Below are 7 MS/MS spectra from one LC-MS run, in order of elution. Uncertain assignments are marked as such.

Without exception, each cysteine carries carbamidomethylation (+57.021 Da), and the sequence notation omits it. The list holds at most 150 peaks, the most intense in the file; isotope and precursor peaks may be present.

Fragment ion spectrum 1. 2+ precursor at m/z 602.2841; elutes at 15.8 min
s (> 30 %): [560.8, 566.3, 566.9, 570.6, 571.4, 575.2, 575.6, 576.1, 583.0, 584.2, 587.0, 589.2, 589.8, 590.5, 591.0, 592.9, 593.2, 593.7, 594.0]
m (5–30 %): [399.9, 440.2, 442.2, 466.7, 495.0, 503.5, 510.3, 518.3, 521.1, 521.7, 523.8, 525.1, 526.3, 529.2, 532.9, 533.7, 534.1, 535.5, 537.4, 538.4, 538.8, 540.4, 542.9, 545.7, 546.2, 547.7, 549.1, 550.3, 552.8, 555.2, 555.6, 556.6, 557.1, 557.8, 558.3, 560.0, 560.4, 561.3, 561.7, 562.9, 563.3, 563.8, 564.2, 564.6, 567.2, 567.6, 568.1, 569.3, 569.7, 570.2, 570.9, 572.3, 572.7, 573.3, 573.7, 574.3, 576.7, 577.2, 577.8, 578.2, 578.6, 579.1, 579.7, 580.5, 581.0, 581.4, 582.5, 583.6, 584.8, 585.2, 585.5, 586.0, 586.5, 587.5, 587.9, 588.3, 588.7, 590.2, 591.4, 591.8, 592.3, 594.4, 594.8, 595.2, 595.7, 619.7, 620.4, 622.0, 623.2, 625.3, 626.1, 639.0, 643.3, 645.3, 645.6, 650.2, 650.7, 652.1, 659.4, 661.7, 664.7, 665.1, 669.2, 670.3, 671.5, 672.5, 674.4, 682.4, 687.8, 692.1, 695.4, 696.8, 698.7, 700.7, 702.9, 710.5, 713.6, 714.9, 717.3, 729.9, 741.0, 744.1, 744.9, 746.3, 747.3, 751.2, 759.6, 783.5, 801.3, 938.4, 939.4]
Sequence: unidentified
Neutral mass: 1202.554 Da

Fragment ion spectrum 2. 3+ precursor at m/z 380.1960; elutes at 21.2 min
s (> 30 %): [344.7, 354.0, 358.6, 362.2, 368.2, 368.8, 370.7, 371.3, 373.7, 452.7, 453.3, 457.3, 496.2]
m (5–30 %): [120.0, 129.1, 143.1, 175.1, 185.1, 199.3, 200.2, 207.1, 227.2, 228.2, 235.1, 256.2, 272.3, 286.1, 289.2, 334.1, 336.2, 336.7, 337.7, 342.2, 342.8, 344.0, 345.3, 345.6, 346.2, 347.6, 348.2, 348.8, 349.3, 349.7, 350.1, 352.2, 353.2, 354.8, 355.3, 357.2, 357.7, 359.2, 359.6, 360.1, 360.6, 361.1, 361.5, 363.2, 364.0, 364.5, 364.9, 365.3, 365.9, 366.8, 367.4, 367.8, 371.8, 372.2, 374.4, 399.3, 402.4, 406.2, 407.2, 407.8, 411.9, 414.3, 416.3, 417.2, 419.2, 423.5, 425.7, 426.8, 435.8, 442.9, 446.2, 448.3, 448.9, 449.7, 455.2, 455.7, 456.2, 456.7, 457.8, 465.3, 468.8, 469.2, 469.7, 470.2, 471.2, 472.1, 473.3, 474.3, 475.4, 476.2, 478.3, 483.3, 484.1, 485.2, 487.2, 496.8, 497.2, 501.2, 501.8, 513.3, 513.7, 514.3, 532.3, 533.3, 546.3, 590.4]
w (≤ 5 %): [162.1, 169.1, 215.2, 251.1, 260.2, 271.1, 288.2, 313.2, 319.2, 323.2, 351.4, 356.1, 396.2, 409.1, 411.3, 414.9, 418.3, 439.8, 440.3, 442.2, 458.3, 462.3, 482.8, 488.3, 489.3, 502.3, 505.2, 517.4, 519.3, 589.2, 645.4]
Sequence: GEVINGATYSK
Estimated confidence: 0.35
Neutral mass: 1137.566 Da
Peak annotations: 370.7 y7(2+), 286.1 b3 +GEV, 399.3 b4 +I, 513.3 b5 +N, 453.3 b9(2+), 496.8 b10(2+) +S, 374.4 precursor-H2O(3+)

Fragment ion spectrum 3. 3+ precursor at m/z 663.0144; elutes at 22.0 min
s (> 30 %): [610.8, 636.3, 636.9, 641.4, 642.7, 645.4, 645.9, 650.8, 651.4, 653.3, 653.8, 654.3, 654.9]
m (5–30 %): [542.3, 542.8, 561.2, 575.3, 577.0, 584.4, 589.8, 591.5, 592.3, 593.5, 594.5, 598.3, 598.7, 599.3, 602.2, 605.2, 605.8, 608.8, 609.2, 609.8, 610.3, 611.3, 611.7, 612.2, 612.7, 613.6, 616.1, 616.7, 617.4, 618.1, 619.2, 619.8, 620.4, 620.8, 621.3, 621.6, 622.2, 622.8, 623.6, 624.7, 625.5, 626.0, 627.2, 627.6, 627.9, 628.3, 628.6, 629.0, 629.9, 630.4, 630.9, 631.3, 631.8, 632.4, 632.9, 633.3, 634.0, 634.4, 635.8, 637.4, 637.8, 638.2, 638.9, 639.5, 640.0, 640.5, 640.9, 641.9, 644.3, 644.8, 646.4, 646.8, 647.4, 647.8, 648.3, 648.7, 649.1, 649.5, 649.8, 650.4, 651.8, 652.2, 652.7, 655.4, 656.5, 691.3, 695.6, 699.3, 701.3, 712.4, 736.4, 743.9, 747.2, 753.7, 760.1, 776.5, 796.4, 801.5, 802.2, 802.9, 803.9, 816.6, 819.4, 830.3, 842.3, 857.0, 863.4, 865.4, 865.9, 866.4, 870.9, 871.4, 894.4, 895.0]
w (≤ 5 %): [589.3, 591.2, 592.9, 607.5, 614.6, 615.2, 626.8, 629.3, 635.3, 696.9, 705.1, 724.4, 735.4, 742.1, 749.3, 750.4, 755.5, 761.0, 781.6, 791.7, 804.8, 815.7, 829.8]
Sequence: SSKNELHSLSKMLEDLR
Estimated confidence: 0.60
Neutral mass: 1986.021 Da
Peak annotations: 645.4 y5

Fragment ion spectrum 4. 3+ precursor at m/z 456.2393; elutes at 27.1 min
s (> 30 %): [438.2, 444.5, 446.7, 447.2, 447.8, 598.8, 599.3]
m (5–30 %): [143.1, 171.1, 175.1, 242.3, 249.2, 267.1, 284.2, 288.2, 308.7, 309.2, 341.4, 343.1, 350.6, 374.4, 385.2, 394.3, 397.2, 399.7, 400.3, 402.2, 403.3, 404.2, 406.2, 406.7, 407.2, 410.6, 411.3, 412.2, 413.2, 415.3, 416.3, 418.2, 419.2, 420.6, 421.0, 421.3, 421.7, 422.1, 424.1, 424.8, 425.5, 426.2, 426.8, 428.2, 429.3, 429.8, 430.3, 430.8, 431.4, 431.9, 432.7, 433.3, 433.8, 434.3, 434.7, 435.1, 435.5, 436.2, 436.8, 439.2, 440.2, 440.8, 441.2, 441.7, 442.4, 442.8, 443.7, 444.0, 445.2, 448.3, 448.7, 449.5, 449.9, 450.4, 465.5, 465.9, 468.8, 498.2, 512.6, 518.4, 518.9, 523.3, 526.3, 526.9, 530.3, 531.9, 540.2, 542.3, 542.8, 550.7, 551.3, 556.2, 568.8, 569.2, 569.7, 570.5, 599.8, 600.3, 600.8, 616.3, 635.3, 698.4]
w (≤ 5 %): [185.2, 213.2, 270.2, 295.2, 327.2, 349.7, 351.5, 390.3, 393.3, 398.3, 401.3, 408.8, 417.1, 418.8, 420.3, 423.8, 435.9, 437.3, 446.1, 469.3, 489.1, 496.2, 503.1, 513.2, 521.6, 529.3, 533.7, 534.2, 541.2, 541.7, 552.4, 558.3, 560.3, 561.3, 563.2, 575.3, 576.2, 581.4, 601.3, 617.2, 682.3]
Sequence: AVIIDLGSQYCK
Estimated confidence: 0.85
Precursor error: -0.1 ppm | Source protein: Actin-like protein 7B (ACTL7B, Q9Y614) | Residues: 51-62 | Neutral mass: 1365.696 Da | Stretches of unproven order: A1-V2, I4-D5, L6-Q9, Y10-K12
Peak annotations: 428.2 y7(2+), 542.3 y9(2+) +ID, 598.8 y10(2+) +I, 171.1 b2 +AV, 284.2 b3 +I, 449.5 b9(2+)

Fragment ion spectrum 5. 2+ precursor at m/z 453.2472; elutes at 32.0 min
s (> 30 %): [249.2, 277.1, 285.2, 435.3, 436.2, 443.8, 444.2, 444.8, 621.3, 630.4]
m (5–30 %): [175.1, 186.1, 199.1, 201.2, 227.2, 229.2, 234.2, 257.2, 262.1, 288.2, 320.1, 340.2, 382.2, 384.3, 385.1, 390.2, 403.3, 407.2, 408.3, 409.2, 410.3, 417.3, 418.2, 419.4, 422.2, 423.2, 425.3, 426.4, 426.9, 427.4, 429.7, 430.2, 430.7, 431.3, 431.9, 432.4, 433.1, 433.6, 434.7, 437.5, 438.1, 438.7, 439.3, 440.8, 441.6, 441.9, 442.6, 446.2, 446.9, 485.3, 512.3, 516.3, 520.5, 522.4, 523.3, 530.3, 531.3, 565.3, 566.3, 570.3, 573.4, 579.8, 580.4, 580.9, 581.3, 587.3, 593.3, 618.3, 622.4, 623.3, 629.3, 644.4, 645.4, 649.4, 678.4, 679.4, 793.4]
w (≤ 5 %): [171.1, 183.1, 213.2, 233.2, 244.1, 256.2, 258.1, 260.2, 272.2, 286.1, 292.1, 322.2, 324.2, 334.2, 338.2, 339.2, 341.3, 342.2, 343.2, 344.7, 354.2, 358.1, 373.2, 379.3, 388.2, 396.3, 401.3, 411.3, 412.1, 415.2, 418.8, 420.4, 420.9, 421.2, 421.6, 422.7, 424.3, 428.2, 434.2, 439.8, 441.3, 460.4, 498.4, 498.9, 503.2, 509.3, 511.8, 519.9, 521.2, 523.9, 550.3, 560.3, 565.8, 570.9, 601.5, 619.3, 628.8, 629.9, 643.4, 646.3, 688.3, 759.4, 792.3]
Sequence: NLGVSM[Oxidation]LR
Estimated confidence: 0.99
Precursor error: -0.2 ppm | Source protein: Transmembrane protein 273 (TMEM273, Q5T292) | Residues: 2-9 | Neutral mass: 904.480 Da | Stretches of unproven order: N1-L2
Peak annotations: 175.1 y1 +R, 288.2 y2 +L, 435.3 y3 +M[Oxidation], 522.4 y4 +S, 621.3 y5 +V, 678.4 y6 +G, 285.2 b3 +NLG, 384.3 b4 +V, 618.3 b6 +SM[Oxidation], 417.3 y3-H2O, 418.2 y3-NH3, 257.2 a3, 443.8 precursor-H2O(2+), 385.1 b4 isotope, 523.3 y4 isotope, 622.4 y5 isotope, 679.4 y6 isotope

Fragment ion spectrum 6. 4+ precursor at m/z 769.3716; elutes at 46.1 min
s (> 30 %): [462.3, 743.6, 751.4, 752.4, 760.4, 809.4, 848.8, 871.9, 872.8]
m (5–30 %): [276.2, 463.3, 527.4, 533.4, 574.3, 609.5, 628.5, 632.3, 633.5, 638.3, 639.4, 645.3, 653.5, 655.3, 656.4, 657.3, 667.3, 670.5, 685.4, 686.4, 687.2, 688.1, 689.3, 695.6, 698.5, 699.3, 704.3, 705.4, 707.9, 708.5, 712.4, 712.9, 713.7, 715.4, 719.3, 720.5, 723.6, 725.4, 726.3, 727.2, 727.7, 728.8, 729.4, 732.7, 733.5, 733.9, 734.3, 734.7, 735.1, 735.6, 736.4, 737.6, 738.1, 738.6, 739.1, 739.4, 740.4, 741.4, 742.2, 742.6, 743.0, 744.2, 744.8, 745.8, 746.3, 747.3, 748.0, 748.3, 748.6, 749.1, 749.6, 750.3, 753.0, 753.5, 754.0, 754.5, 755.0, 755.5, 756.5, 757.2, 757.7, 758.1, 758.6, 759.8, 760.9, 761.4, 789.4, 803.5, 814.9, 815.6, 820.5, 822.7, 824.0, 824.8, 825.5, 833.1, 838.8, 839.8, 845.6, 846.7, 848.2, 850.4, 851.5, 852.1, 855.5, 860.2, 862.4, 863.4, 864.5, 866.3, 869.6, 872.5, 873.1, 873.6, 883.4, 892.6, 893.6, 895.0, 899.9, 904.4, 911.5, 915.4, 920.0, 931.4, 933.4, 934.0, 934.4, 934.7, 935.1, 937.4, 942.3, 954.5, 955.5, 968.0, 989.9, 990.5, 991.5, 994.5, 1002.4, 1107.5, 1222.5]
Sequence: SRDHAIAATFFSCIACVAYATEVAWTR
Estimated confidence: 0.99
Precursor error: +1.1 ppm | Source protein: Myeloid-associated differentiation marker (MYADM, Q96S97) | Residues: 133-159 | Neutral mass: 3073.457 Da | Stretches of unproven order: S1-A7, A8-I14, A15-V17, A18-Y19, T26-R27
Peak annotations: 276.2 y2 +TR, 462.3 y3 +W, 533.4 y4 +A, 632.3 y5 +V, 761.4 y6 +E, 862.4 y7 +T, 933.4 y8 +A, 751.4 b7, 789.4 b14(2+), 954.5 b17(2+) +ACV, 871.9 b24(3+), 463.3 y3 isotope, 863.4 y7 isotope

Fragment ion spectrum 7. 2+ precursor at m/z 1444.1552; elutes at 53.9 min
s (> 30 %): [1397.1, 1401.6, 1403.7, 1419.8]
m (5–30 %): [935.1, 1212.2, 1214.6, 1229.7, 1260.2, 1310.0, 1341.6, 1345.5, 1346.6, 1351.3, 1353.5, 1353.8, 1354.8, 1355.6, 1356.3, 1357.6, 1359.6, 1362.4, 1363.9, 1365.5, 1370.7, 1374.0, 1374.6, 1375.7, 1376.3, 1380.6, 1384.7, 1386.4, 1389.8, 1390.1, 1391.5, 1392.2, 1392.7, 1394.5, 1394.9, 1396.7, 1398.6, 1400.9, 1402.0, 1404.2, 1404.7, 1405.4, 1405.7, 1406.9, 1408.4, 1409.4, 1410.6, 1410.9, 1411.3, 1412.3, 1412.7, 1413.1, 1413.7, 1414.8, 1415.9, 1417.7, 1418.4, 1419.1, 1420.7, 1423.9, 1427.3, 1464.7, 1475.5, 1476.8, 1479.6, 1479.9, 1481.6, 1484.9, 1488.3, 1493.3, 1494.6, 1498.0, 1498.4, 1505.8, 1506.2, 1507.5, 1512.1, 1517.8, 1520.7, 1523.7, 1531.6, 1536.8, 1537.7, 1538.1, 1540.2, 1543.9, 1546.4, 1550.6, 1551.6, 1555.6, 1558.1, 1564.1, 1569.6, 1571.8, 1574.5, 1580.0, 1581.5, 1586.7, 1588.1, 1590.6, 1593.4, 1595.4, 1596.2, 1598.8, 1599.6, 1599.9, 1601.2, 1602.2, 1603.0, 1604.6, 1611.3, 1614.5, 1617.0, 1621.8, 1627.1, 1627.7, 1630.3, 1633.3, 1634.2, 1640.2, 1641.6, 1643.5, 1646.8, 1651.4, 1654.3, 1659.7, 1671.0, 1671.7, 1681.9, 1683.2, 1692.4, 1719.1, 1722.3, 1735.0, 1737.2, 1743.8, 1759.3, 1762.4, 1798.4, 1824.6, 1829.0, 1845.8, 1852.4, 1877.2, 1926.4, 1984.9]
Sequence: DIYGGDYERFGLQGSAVASSFGNMMSK
Estimated confidence: 0.90
Precursor error: +0.2 ppm | Source protein: Pantothenate kinase 1 (PANK1, Q8TE04) | Residues: 477-503 | Neutral mass: 2886.296 Da | Stretches of unproven order: D1-F10, G11-G14, A16-V17, A18-K27
Peak annotations: 1229.7 y12, 1671.7 y17, 1571.8 b14, 1829.0 b17 +SAV

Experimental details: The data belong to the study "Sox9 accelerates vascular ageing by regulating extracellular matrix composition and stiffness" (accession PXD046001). Species sampled: Homo sapiens. Sample details: strain: primary aortic vascular smooth muscle cells; material: decellularized extracellular matrix; genotype: Sox9 overexpression; treatment: EGFP-CMV-Sox9 adenovirus; cell state: young (early passage). Proteolytic enzyme: trypsin. MS used: Orbitrap Fusion Lumos. Fragment masses are of low resolution, good to about 0.5 m/z.